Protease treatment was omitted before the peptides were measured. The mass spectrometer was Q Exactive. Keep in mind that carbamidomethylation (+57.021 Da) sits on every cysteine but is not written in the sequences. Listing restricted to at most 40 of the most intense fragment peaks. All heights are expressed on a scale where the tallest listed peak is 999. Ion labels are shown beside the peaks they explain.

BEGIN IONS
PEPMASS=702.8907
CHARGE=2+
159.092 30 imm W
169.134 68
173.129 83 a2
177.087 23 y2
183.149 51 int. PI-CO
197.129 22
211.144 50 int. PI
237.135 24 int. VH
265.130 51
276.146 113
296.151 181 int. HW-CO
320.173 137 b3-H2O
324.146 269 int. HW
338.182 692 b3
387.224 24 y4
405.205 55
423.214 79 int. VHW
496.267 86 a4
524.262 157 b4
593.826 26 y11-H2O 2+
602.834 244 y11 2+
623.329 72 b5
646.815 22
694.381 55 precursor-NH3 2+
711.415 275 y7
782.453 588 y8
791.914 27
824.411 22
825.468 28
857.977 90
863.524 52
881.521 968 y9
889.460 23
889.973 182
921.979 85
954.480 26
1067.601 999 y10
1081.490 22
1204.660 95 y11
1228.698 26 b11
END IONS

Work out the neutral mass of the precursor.
That works out to 1403.767 Da: (m/z − 1.00728) × 2.

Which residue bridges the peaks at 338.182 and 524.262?
The separation is 186.080, consistent with tryptophan (W) at residue mass 186.079.

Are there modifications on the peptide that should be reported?
No, nothing to report.

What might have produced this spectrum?
  TVHWVAPRAPITG (0.99)